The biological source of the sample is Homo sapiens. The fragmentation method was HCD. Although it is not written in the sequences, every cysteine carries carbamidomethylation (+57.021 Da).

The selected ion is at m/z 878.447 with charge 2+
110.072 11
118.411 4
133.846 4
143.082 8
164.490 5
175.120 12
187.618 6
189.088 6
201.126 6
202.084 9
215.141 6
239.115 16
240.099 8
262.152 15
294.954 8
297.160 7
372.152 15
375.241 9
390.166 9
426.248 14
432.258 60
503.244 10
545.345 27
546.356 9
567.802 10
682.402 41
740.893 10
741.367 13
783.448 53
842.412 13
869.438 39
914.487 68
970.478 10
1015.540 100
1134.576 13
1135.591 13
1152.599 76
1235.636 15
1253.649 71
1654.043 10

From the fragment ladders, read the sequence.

With m/z 878.447 and charge 2+, the precursor has a neutral mass of 1754.879 Da.

Starting from water plus a proton (19.018), the y series reads from the C-terminus:
y1 175.120: +156.102 = R
y2 262.152: +87.032 = S
y3 375.241: +113.089 = L/I
y4 432.258: +57.017 = G
y5 545.345: +113.087 = L/I
y6 682.402: +137.057 = H
y7 783.448: +101.046 = T
y8 914.487: +131.039 = M
y9 1015.540: +101.053 = T
y10 1152.599: +137.059 = H
y11 1253.649: +101.050 = T
Going from the last y ion to the whole peptide (MH+): 502.24 = an unresolved gap

Start at 1.007 (a proton) and follow the b series from the N-terminus:
b2 189.088: +188.081 = a gap (could be G + M, or S + T, in either order)
b4 390.166: +201.078 = a gap (could be N + S, in either order)
b5 503.244: +113.078 = L/I
b7 741.367: +238.123 = a gap (could be H + T, in either order)
b8 842.412: +101.045 = T

These steps get as far as <188.081><201.078>LTHTMTHLGLSR, leaving the gaps open. L is written for L/I.

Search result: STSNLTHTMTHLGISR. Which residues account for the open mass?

- ST: calculated 188.080, observed 188.081
- SN: calculated 201.075, observed 201.078
Its calculated mass is 1754.873 Da, and the precursor gives 1754.879.

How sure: high
Fragment matches: [(1015.54, "y9"), (1152.60, "y10"), (1253.65, "y11"), (914.49, "y8"), (432.26, "y4"), (783.45, "y7"), (682.40, "y6"), (869.44, "parent-H2O²⁺"), (545.35, "y5"), (239.12, "internal-TH"), (1235.64, "y11-H2O"), (372.15, "b4-H2O"), (262.15, "y2"), (842.41, "b8"), (1134.58, "y10-H2O"), (741.37, "b7"), (175.12, "y1"), (110.07, "immonium H"), (503.24, "b5"), (567.80, "y10-H2O²⁺"), (740.89, "y13²⁺"), (202.08, "internal-SN"), (375.24, "y3"), (390.17, "b4"), (215.14, "internal-LT"), (189.09, "b2"), (201.13, "internal-IS")]